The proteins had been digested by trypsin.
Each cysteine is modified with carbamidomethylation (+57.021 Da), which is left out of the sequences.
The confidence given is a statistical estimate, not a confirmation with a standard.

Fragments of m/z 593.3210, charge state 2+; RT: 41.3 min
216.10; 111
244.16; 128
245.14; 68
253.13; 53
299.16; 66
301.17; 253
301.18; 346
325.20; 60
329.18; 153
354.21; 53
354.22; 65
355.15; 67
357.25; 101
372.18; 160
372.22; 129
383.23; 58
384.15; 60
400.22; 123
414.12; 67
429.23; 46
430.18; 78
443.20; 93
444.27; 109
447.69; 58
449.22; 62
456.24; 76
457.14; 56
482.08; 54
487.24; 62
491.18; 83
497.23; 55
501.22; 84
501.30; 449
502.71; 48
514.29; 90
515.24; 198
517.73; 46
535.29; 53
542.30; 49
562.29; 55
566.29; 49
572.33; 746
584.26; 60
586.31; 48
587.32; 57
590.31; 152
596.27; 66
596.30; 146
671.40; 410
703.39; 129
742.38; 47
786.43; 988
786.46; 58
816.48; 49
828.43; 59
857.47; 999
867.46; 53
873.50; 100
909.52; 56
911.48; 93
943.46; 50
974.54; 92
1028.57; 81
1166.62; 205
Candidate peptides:
- TGGLADVAGSLPK (confidence 99%)
Calculated mass: 1184.6401 Da
Measured neutral mass: 1184.627 Da
Stretches of unproven order: T1-G2, P12-K13
Annotated peaks: 244.16 (y2) | 357.25 (y3) | 444.27 (y4) | 501.30 (y5) | 572.33 (y6) | 671.40 (y7) | 786.43 (y8) | 857.47 (y9) | 429.23 (y9++) | 514.29 (y11++) | 216.10 (b3) | 329.18 (b4) | 400.22 (b5) | 515.24 (b6) | 742.38 (b9) | 497.23 (b6-H2O) | 596.30 (b7-H2O) | 372.22 (a5) | 487.24 (a6)